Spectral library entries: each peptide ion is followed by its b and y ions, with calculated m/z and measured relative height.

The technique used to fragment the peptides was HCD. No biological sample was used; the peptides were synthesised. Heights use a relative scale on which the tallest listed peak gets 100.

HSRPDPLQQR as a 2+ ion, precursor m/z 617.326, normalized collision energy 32
175.119: 8 y1 | 225.098: 5 b2 | 381.199: 9 b3 | 402.212: 2 b7++ | 431.236: 2 y3 | 466.241: 2 b8++ | 505.281: 3 y8++ | 530.270: 2 b9++
548.797: 3 y9++ | 593.279: 88 b5 | 641.373: 100 y5 | 803.416: 2 b7 | 853.453: 11 y7 | 931.474: 2 b8 | 1059.533: 5 b9

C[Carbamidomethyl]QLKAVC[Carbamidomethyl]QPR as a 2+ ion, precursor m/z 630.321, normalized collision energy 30
175.119: 2 y1 | 272.172: 15 y2 | 289.096: 82 b2 | 400.230: 3 y3 | 402.181: 40 b3 | 429.734: 10 y7++ | 486.276: 15 y8++ | 530.276: 3 b4
550.306: 8 y9++ | 560.261: 28 y4 | 601.313: 10 b5 | 659.329: 39 y5 | 700.381: 10 b6 | 730.366: 100 y6 | 858.461: 74 y7 | 860.412: 3 b7
971.545: 60 y8 | 988.470: 4 b8

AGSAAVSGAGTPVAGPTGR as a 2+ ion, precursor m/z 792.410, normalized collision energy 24
216.098: 5 b3 | 287.135: 10 b4 | 358.172: 42 b5 | 430.241: 12 y4 | 457.241: 32 b6 | 487.262: 23 y5 | 544.273: 16 b7 | 558.299: 14 y6
601.294: 6 b8 | 672.331: 18 b9 | 729.353: 10 b10 | 754.421: 72 y8 | 830.400: 16 b11 | 855.468: 16 y9 | 912.490: 56 y10 | 983.527: 22 y11
1040.548: 56 y12 | 1127.580: 100 y13 | 1226.649: 27 y14 | 1297.686: 7 y15

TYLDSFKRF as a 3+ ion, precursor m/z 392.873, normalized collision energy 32
166.086: 18 y1 | 265.118: 4 b2 | 299.179: 6 y4++ | 322.187: 13 y2 | 342.695: 25 y5++ | 400.208: 25 y6++ | 450.282: 27 y3 | 456.751: 23 y7++
597.351: 24 y4 | 684.383: 68 y5 | 799.410: 100 y6 | 912.494: 14 y7

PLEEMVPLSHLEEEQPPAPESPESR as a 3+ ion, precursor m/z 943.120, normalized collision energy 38
175.119: 16 y1 | 211.144: 100 b2 | 262.151: 37 y2 | 340.187: 48 b3 | 391.194: 4 y3 | 401.190: 28 y7++ | 436.709: 3 y8++ | 469.229: 50 b4
485.235: 11 y9++ | 488.246: 21 y4 | 533.762: 43 y10++ | 575.278: 49 y5 | 600.270: 30 b5 | 623.829: 3 b11++ | 699.338: 26 b6 | 704.321: 8 y6
796.391: 8 b7 | 801.374: 63 y7 | 817.393: 4 b14++ | 872.411: 15 y8 | 916.427: 4 y16++ | 969.464: 57 y9 | 978.475: 28 b17++ | 996.507: 27 b9
1066.516: 86 y10 | 1133.566: 4 b10 | 1194.575: 6 y11 | 1246.650: 5 b11 | 1323.618: 7 y12 | 1452.660: 8 y13 | 1581.703: 6 y14 | 1694.787: 4 y15

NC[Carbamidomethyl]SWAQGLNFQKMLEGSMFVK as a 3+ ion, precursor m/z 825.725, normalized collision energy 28
147.113: 12 y1 | 197.128: 2 y3++ | 246.181: 10 y2 | 275.081: 100 b2 | 362.113: 23 b3 | 393.250: 7 y3 | 585.307: 9 y10++ | 611.322: 3 y5
619.229: 3 b5 | 668.344: 15 y6 | 722.870: 6 y12++ | 779.891: 16 y13++ | 797.386: 26 y7 | 836.433: 7 y14++ | 864.944: 54 y15++ | 910.470: 16 y8
928.974: 41 y16++ | 964.492: 99 y17++ | 1041.511: 19 y9 | 1057.532: 58 y18++ | 1101.048: 95 y19++ | 1169.606: 10 y10 | 1297.664: 3 y11 | 1558.776: 6 y13